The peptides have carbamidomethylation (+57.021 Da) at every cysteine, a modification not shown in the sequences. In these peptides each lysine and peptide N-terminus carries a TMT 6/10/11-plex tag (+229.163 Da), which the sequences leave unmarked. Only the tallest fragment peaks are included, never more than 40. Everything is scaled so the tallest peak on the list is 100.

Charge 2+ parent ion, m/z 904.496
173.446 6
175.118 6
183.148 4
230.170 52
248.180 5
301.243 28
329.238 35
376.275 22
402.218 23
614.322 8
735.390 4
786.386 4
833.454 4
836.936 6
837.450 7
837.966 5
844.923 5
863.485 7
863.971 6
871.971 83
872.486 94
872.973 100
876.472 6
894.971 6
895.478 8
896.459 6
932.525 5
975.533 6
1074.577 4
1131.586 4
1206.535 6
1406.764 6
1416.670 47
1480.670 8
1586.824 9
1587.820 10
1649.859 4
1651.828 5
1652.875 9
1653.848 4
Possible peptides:
* GDPTYLVVENDK: fairly high, 90%
Modifications: only the fixed ones
Theoretical neutral mass: 1806.9769 Da
Intensity explained: 18%
Measured neutral mass: 1806.977 Da
Order not shown by the fragments: G1-D2, P3-L6, V8-D11
Annotation: whole tag at 230.17, y1 at 376.28, b2 at 402.22, y5 at 833.45, b6 at 876.47, y6 at 932.53, b7 at 975.53, y10 at 1406.76

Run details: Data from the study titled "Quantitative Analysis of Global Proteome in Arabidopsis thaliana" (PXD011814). The sample was obtained from Arabidopsis thaliana. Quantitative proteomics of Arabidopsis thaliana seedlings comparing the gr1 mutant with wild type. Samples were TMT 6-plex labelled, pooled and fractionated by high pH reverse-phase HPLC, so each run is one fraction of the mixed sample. Conditions of this sample: material: seedling. The peptides come from proteins digested with trypsin. Setup: Q Exactive, HCD.